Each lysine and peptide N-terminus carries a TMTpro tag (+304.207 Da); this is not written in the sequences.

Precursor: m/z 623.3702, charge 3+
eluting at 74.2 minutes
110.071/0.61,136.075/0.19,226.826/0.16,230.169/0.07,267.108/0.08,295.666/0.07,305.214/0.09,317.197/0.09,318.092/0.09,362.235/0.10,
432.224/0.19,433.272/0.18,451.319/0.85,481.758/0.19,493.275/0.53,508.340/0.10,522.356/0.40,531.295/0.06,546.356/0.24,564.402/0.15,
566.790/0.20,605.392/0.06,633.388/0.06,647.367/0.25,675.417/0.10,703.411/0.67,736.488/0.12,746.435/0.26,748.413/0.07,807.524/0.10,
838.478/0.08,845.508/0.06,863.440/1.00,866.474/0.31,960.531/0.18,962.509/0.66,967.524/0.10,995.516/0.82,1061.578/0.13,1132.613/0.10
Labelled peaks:
451.32: y1 +K
522.36: y2 +A
736.49: y4 +LT
807.52: y5 +A
433.27: b1 +Q
546.36: b2 +I
633.39: b3 +S
748.41: b4 +D
863.44: b5 +D
962.51: b6 +V
1061.58: b7 +V
1132.61: b8 +A
605.39: a3
318.09: int(SDD)
305.21: tag ion
Candidate sequences: {"QISDDVVALTAK": 0.99}
PTMs: only the fixed ones
Elemental formula: C70[13C]14H144N16[15N]4O26
Calculated monoisotopic mass: 1867.0912 Da
Precursor mass error: -1.3 ppm
Explained intensity: 42%
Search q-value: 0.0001
Neutral mass: 1867.089 Da

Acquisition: The enzyme used for digestion was trypsin. Spectrometer: Orbitrap Fusion Lumos.